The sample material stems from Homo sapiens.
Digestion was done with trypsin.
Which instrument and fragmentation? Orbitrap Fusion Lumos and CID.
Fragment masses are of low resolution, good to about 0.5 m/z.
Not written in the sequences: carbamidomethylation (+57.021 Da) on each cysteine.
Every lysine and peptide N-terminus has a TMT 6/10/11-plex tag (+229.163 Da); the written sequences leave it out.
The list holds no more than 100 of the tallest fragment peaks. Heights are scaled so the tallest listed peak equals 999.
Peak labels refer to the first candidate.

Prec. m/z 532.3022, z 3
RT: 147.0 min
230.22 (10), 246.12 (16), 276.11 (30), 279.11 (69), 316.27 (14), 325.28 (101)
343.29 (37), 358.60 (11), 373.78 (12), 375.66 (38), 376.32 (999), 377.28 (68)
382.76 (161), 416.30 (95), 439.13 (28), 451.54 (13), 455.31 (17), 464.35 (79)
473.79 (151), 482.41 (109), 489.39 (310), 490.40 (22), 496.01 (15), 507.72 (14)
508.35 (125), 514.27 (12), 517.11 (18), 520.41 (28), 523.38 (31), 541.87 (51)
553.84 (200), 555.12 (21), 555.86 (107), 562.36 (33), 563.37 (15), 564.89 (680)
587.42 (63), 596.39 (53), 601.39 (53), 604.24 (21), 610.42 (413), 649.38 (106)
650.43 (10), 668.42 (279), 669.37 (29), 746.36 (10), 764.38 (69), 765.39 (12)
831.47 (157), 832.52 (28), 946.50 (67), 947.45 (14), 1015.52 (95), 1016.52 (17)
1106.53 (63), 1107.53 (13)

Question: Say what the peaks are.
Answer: 325.28 y3²⁺, 343.29 b1, 376.32 y1, 377.28 y1 iso1, 382.76 y4²⁺, 416.30 b5²⁺, 464.35 y5²⁺, 473.79 b6²⁺, 489.39 y2, 490.40 y2 iso1, 553.84 b7²⁺, 601.39 b8-H2O²⁺, 610.42 b8²⁺, 649.38 y3, 668.42 b4, 669.37 b4 iso1, 764.38 y4, 765.39 y4 iso1, 831.47 b5, 832.52 b5 iso1, 946.50 b6, 947.45 b6 iso1, 1106.53 b7, 1107.53 b7 iso1

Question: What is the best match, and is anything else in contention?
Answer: IPDIYDCIK
Reliability: 0.99
Other possibilities: none in contention